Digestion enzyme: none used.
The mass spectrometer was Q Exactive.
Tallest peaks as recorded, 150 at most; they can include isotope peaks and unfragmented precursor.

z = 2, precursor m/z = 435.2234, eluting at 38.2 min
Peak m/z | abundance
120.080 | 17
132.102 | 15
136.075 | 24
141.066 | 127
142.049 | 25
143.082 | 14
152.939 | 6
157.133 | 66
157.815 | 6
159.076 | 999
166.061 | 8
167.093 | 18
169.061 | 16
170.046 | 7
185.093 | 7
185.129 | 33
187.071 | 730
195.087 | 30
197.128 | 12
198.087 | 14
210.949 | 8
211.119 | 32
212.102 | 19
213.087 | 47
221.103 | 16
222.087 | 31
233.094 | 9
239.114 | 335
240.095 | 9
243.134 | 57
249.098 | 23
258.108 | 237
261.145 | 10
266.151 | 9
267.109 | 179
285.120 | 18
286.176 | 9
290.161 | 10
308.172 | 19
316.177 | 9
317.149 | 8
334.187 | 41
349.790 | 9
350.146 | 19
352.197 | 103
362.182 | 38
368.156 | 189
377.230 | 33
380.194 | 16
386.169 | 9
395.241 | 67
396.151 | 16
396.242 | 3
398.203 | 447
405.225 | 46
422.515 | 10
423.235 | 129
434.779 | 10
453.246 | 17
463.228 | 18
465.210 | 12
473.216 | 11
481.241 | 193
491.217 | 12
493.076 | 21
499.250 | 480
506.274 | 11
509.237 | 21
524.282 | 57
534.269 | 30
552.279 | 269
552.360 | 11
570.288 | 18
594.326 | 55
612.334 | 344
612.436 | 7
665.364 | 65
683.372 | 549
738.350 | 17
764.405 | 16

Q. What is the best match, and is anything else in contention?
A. DAALTHEL (near certain)

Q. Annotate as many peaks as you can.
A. 132.10 = y1; 261.15 = y2; 398.20 = y3; 499.25 = y4; 612.33 = y5; 683.37 = y6; 187.07 = b2; 258.11 = b3; 243.13 = y2-H2O; 380.19 = y3-H2O; 481.24 = y4-H2O; 594.33 = y5-H2O; 665.36 = y6-H2O; 169.06 = b2-H2O; 240.10 = b3-H2O; 159.08 = a2; 143.08 = internal AA; 157.13 = internal AL-CO; 185.13 = internal AL; 211.12 = internal TH-CO; 221.10 = internal TH-H2O; 239.11 = internal TH; 249.10 = internal HE-H2O; 267.11 = internal HE; 286.18 = internal ALT; 334.19 = internal LTH-H2O; 350.15 = internal THE-H2O; 352.20 = internal LTH; 368.16 = internal THE; 423.24 = internal ALTH